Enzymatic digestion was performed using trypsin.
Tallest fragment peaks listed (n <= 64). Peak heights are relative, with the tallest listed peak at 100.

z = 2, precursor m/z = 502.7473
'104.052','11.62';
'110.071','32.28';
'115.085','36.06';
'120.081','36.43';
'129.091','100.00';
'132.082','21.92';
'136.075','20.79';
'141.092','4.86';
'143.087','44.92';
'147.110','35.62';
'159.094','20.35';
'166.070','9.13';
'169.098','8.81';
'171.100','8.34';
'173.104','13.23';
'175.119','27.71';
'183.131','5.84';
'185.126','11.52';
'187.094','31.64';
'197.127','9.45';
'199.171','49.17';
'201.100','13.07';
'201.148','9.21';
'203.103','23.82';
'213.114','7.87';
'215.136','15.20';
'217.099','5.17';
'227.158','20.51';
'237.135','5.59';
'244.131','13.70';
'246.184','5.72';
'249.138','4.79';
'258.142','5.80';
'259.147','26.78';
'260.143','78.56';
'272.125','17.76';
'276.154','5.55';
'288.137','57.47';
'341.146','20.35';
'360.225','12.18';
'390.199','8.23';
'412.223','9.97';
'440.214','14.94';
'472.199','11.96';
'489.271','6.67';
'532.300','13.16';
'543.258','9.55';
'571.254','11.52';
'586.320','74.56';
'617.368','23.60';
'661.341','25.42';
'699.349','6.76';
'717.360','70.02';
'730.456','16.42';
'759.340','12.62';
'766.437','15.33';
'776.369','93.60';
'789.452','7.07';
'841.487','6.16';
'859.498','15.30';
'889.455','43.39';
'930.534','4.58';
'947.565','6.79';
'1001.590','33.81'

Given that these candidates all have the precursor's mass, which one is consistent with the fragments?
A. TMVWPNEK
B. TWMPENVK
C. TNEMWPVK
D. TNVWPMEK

Answer B: TWMPENVK.

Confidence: very strong, 99%
Identified fragments:
104.052: Imm-M
147.110: y1
159.094: Imm-W
246.184: y2
260.143: a2
288.137: b2
341.146: internal PEN
360.225: y3
440.214: internal PENV
489.271: y4
586.320: y5
699.349: y6-H2O
717.360: y6